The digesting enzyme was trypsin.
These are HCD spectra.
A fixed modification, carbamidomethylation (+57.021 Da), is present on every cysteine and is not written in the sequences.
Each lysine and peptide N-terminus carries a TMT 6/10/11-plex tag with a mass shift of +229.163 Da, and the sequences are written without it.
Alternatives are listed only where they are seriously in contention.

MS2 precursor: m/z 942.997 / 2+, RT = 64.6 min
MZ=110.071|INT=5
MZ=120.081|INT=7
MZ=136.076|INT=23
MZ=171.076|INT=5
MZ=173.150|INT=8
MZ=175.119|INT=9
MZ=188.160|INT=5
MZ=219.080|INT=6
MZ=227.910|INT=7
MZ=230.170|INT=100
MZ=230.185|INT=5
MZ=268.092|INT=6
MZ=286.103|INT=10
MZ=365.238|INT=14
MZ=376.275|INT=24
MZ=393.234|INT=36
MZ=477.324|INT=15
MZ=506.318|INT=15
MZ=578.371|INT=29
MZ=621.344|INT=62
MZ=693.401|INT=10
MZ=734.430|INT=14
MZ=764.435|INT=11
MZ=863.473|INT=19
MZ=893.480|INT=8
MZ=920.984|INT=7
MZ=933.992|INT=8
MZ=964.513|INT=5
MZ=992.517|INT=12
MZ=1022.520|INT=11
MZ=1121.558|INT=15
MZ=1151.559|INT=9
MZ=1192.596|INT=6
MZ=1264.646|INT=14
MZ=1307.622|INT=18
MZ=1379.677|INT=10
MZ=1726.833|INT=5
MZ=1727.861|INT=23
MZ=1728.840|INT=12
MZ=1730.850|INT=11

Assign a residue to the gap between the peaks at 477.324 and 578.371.
The step is 101.047; threonine (T) has residue mass 101.048 and matches it.

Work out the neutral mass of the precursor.
1883.979 Da = 2 × (m/z − 1.00728).

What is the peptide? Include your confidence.
  YLDLEEEADTTK: confident

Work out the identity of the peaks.
Imm-Y = 136.076; intact tag = 230.170; a1 = 365.238; y1 = 376.275; b1 = 393.234; y2 = 477.324; b2 = 506.318; y3 = 578.371; b3 = 621.344; y4 = 693.401; b4 = 734.430; y5 = 764.435; b5 = 863.473; y6 = 893.480; p-H2O^2 = 933.992; b6 = 992.517; y7 = 1022.520; b7 = 1121.558; y8 = 1151.559; b8 = 1192.596; y9 = 1264.646; b9 = 1307.622; y10 = 1379.677

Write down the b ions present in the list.
b1, b2, b3, b4, b5, b6, b7, b8 and b9.